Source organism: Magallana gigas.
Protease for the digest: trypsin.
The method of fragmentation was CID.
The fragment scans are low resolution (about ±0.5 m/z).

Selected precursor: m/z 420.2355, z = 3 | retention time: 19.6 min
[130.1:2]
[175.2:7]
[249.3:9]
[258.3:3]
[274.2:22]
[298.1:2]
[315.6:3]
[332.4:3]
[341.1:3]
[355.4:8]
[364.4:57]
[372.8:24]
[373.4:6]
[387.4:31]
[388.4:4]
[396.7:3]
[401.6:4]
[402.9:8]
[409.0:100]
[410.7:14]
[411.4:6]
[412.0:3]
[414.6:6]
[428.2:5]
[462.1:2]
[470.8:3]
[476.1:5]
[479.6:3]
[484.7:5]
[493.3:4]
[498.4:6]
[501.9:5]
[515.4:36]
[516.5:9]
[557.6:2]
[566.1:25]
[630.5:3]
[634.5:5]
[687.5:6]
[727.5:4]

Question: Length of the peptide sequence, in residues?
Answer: The peptide is 10 residues long.

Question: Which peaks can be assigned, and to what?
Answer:
  175.2 y1
  274.2 y2
  372.8 b6²⁺
  387.4 y3
  388.4 y3+i
  409.0 y7²⁺
  498.4 y4-NH3
  501.9 y8²⁺
  515.4 y4
  516.5 y4+i
  566.1 y9²⁺
  630.5 y5
  687.5 y6

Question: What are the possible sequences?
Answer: {"KKWEGDQLVR": "near certain"}